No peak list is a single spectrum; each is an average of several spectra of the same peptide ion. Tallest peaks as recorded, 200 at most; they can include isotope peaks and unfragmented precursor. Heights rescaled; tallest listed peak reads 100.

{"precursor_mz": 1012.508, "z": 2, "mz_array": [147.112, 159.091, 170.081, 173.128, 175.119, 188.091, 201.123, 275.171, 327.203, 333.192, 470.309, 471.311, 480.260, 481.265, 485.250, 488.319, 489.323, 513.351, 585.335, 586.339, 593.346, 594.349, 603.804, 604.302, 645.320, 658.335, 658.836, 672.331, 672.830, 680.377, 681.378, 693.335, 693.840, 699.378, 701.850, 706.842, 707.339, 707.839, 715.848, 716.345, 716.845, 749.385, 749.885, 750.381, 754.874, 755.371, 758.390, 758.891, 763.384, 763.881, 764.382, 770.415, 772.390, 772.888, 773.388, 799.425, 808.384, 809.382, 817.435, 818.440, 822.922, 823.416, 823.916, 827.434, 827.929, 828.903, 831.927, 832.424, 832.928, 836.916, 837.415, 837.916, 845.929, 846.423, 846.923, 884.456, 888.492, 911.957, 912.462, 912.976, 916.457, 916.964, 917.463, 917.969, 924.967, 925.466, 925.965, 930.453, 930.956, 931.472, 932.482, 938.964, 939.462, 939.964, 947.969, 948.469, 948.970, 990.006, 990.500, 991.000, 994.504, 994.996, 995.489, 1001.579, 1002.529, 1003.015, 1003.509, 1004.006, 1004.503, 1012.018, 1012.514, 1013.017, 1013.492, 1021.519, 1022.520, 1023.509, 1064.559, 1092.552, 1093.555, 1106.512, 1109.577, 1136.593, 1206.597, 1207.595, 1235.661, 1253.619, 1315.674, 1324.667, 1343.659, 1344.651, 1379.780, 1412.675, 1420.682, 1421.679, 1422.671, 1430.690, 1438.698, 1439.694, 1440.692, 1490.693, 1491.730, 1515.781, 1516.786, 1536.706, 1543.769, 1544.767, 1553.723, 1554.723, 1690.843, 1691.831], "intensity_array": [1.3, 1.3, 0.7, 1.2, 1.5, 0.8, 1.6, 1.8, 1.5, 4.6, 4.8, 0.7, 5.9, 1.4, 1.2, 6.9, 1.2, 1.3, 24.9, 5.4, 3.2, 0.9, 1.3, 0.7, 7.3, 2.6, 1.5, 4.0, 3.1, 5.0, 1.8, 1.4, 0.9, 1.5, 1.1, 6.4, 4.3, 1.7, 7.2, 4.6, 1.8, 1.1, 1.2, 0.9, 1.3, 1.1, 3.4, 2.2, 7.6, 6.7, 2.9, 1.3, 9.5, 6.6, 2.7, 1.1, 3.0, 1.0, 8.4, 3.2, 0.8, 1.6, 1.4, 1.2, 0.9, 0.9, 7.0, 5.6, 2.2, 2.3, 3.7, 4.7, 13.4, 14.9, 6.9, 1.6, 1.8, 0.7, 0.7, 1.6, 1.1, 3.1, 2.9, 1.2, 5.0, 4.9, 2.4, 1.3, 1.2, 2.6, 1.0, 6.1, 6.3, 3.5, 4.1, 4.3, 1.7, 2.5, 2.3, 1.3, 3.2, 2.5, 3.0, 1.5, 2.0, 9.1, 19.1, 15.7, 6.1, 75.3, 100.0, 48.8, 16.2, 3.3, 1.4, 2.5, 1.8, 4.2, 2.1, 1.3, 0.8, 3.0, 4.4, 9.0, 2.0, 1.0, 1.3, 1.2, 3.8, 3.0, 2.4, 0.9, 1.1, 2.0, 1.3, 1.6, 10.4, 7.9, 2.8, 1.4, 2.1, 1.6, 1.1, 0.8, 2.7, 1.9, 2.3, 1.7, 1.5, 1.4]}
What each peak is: y1 +K (147.112), y2 +W (333.192), y3 +F (480.260), y4 +L (593.346), y5 +S (680.377), y6 +H (817.435), y8 +AN(deam) (1003.509), b2 +TV (201.123), b4 +LR (470.309), b5 +N(deam) (585.335), b6 +N (699.378), b7 +A (770.415), b8 +G (827.434), b9 +G (884.456), b10 +H (1021.519), b11 +A (1092.552), b12 +N(deam) (1207.595), y6-H2O (799.425), y13-H2O (1421.679), y14-H2O (1536.706), b16-H2O++ (837.415), b17-H2O++ (930.453), a2 (173.128), a11 (1064.559), precursor++ (1012.514), internal HSLF (485.250), Imm-W (159.091), b4 isotope (471.311), y3 isotope (481.265), b5 isotope (586.339), y4 isotope (594.349), y5 isotope (681.378), y6 isotope (818.440), b16-H2O++ isotope (837.916), b17-H2O++ isotope (930.956), b17-H2O++ 2nd isotope (931.472), y8 isotope (1004.503), precursor++ isotope (1013.017), b10 isotope (1022.520), b11 isotope (1093.555), y13-H2O isotope (1422.671)
Ranked matches:
#1 TVLRN(deam)NAGGHAN(deam)HSLFWK | very likely, 95%
#2 TVLRNN(deam)AGGHAN(deam)HSLFWK | long shot, 5%
Modified residues: deamidation on N5 and deamidation on N12
Chemical formula: C90H134N28O26
Calculated monoisotopic mass: 2023.0024 Da
Intensity explained: 41%
Backbone bonds with an ion: 15 of 17
Protein's organism: Escherichia coli
Order not shown by the fragments: T1-V2, L3-R4

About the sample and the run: The sample comes from Escherichia coli. Acquired with HCD fragmentation.